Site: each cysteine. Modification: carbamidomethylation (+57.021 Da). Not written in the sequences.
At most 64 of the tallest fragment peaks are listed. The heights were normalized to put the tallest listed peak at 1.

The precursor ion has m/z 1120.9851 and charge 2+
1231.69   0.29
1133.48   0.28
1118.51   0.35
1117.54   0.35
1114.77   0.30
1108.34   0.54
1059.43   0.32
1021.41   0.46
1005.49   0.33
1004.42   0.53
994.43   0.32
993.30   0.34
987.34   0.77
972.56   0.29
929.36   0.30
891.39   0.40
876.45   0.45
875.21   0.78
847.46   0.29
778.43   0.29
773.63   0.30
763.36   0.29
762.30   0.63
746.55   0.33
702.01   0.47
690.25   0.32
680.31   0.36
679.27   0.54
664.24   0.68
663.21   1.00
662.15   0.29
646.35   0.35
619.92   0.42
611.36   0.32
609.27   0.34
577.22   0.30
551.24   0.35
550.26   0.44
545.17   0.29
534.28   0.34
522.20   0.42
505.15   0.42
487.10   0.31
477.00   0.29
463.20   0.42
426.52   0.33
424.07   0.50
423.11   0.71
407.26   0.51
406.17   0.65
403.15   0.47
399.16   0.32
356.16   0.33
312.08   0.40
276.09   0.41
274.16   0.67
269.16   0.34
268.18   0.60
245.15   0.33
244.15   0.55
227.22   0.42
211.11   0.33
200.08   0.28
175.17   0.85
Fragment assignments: no assignments
First choice: no confident match

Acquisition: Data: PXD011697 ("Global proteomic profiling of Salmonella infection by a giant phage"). Organism(s): Salmonella phage SPN3US. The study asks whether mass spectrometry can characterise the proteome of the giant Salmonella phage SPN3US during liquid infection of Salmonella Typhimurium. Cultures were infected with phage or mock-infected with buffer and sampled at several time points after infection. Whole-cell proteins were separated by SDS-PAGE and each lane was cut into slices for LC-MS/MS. Sample details: material: cells; medium: M9CA medium with glucose. The proteins were cleaved with trypsin. The instrument in this experiment was Orbitrap Fusion Lumos. Fragment tolerance: 0.5 m/z.